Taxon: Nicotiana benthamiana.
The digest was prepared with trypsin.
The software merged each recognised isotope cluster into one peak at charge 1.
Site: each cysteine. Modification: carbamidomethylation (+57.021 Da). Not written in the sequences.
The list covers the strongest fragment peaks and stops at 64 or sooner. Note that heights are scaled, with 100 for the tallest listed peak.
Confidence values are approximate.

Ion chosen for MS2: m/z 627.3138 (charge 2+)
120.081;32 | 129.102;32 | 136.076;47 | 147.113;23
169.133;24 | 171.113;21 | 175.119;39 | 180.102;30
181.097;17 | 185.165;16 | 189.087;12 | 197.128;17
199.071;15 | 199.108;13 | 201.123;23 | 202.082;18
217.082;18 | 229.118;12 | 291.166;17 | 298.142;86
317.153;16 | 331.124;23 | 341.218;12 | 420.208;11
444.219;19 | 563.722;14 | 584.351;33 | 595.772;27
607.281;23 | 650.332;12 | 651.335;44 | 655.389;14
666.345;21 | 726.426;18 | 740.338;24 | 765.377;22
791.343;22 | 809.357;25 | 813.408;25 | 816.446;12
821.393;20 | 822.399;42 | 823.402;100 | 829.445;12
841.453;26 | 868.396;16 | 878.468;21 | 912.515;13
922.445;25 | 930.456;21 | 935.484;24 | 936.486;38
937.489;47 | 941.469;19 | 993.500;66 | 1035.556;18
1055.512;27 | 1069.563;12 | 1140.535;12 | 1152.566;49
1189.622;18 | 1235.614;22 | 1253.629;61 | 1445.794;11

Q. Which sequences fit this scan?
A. TPNQFFVESGK (secure, 99%)

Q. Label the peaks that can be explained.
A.
immonium F	120.08
y1-H2O+	129.10
y1+	147.11
a2+	171.11
b2-H2O+	181.10
b2+	199.11
y3+	291.17
y4+	420.21
y6+	666.35
y7+	813.41
y8+	941.47
y9+	1055.51
y10+	1152.57

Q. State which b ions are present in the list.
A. b2.

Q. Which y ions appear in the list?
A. y1, y3, y4, y6, y7, y8, y9 and y10.